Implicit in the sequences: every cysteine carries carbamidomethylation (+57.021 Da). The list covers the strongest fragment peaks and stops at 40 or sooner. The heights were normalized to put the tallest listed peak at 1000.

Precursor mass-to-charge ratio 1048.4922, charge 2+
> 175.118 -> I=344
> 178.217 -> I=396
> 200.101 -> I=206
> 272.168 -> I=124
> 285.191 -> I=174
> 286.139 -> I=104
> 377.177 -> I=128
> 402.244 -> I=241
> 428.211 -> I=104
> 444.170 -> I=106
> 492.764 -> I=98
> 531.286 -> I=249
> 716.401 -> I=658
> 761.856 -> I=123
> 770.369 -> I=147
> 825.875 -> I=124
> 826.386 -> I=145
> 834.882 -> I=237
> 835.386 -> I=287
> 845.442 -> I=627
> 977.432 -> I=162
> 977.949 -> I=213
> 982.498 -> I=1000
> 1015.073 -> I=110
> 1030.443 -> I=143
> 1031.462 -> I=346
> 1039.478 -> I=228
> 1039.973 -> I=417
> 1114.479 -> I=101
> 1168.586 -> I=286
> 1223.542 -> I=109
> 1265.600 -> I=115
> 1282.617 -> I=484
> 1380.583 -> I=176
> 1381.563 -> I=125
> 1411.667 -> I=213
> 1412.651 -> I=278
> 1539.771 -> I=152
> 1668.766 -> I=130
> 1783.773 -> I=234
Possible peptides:
- AAGIDEQENWHEGKENIR (confidence 99%)
PTMs: none | Elemental formula: C88H134N28O32 | Observed mass: 2094.970 Da | Order not fixed by the main ion series: A1-G3, G13-K14, N16-I17
Assigned peaks:
> 175.118 -> I=344 (y1)
> 178.217 -> I=396 (n/a)
> 200.101 -> I=206 (b3)
> 272.168 -> I=124 (n/a)
> 285.191 -> I=174 (n/a)
> 286.139 -> I=104 (int GID)
> 377.177 -> I=128 (n/a)
> 402.244 -> I=241 (y3)
> 428.211 -> I=104 (b5)
> 444.170 -> I=106 (n/a)
> 492.764 -> I=98 (n/a)
> 531.286 -> I=249 (y4)
> 716.401 -> I=658 (y6)
> 761.856 -> I=123 (y12-NH3²⁺)
> 770.369 -> I=147 (y12²⁺)
> 825.875 -> I=124 (y13-H2O²⁺)
> 826.386 -> I=145 (y13-NH3²⁺)
> 834.882 -> I=237 (y13²⁺)
> 835.386 -> I=287 (y13²⁺ 13C)
> 845.442 -> I=627 (y7)
> 977.432 -> I=162 (n/a)
> 977.949 -> I=213 (n/a)
> 982.498 -> I=1000 (y8)
> 1015.073 -> I=110 (n/a)
> 1030.443 -> I=143 (n/a)
> 1031.462 -> I=346 (n/a)
> 1039.478 -> I=228 (p-H2O²⁺)
> 1039.973 -> I=417 (p-NH3²⁺)
> 1114.479 -> I=101 (b10)
> 1168.586 -> I=286 (y9)
> 1223.542 -> I=109 (n/a)
> 1265.600 -> I=115 (y10-NH3)
> 1282.617 -> I=484 (y10)
> 1380.583 -> I=176 (b12)
> 1381.563 -> I=125 (n/a)
> 1411.667 -> I=213 (y11)
> 1412.651 -> I=278 (n/a)
> 1539.771 -> I=152 (n/a)
> 1668.766 -> I=130 (y13)
> 1783.773 -> I=234 (y14)

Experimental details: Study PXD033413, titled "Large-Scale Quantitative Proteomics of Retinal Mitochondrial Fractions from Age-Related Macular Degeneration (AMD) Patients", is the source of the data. Material from Homo sapiens was analysed. Experimental condition: material: retinal pigment epithelium, organelle-enriched fraction; clinical group: no AMD (Minnesota Grading System stage 1). Protease for the digest: trypsin. Source instrument: Orbitrap Fusion Lumos.